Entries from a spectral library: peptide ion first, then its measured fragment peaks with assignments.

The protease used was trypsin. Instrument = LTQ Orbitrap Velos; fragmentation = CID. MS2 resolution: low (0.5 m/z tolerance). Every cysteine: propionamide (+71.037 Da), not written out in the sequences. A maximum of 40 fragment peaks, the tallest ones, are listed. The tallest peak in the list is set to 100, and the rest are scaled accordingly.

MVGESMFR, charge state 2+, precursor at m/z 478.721
158.0  5 <y1-NH3>
203.1  21 <a2>
231.0  16 <b2>
244.1  3
260.1  3 <a3>
262.1  2
288.1  3 <b3>
319.2  3
359.2  8
413.3  3 <y7 2+>
417.2  6 <b4>
427.4  8
432.3  3
453.2  3 <y3>
454.5  3
460.5  8
461.2  9
466.2  3
467.2  4
468.9  12
469.9  17 <p-H2O 2+>
472.2  5
540.3  13 <y4>
579.4  3
580.4  6
586.5  3
607.0  8
610.1  3
624.6  3
653.4  4
669.3  4 <y5>
694.4  5
695.4  4
726.3  100 <y6>
727.4  19 <y6 isotope>
728.4  4
756.5  3
757.5  3
772.5  4
825.4  9 <y7>
Probability: 0.99

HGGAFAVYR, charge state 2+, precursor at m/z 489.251
175.1  3 <y1>
195.0  18 <b2>
196.0  3
234.0  5 <b3-H2O>
252.1  4 <b3>
295.1  3
321.0  4
323.2  11 <b4>
338.3  3 <y2>
377.3  3
437.2  4 <y3>
450.9  2
457.6  2
470.3  7 <b5>
471.4  8
472.4  4
477.3  2
480.4  100 <p-H2O 2+>
481.3  2
508.3  11 <y4>
525.3  2
541.2  4 <b6>
590.1  3
590.9  2
609.1  2
619.0  2
640.3  14 <b7>
641.4  3 <b7 isotope>
647.5  19
648.3  2
655.4  18 <y5>
656.4  6 <y5 isotope>
683.2  8
726.4  9 <y6>
727.4  3 <y6 isotope>
783.4  45 <y7>
784.4  19 <y7 isotope>
803.4  5 <b8>
840.5  68 <y8>
841.4  33 <y8 isotope>
Probability: 0.99

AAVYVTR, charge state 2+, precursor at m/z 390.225
115.1  3 <a2>
143.0  11 <b2>
157.1  4 <y1-H2O>
175.1  19 <y1>
176.1  3
185.1  5
197.0  17
242.1  26 <b3>
271.1  2
276.1  10 <y2>
294.0  3
310.1  3
319.1  66 <y5 2+>
354.5  6
355.2  3
368.3  3
371.2  4
372.2  13
373.1  6
374.5  4
375.2  25 <y3>
377.2  5 <a4>
378.2  5
380.9  22
381.8  4
405.1  10 <b4>
454.3  3
463.4  6
464.4  3
466.2  4
503.2  4
504.3  8 <b5>
508.4  4
527.4  3
528.4  2
531.8  3
538.3  100 <y4>
595.3  15
605.4  2 <b6>
637.4  70 <y5>
Probability: 0.99

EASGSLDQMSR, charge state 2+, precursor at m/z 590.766
262.1  11 <y2>
393.2  16 <y3>
396.1  12
414.2  10 <b5-H2O>
444.5  13
481.6  13
490.8  35 <y9 2+>
509.2  14
521.3  17 <y4>
523.3  13
527.3  8 <b6-H2O>
545.3  8 <b6>
551.5  7
554.9  8
557.5  8
563.6  17
569.0  12
572.7  100
573.4  27
577.5  6
578.7  11
581.1  33
581.9  51 <p-H2O 2+>
636.3  47 <y5>
642.3  7 <b7-H2O>
668.9  24
701.3  59
711.1  10
715.6  64
746.7  7
749.4  28 <y6>
783.8  7
784.6  31
785.5  6
822.4  7
836.4  12 <y7>
882.5  9
893.4  10 <y8>
901.4  13 <b9-H2O>
980.5  14 <y9>
Probability: 0.99

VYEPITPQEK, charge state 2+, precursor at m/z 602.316
235.1  13 <a2>
263.1  17 <b2>
293.1  2
391.4  2
392.2  22 <b3>
406.8  7 <y7 2+>
423.2  5
462.3  5 <y8-H2O 2+>
471.3  11 <b4-H2O or y8 2+>
484.2  8 <y4-NH3>
485.0  3
489.3  2
501.3  17 <y4>
514.2  2
549.7  3
552.8  3 <y9 2+>
558.4  2
570.6  1
574.4  2 <a5>
583.7  2
584.4  7
585.4  2
590.8  4
592.6  9
593.5  6
679.1  2
685.4  2
686.9  27
703.3  5 <b6>
705.8  2
706.6  4
715.5  2
728.6  6
770.6  2
810.2  2
812.5  100 <y7>
813.5  14 <y7 isotope>
941.5  25 <y8>
942.5  7 <y8 isotope>
1055.7  2
Probability: 0.99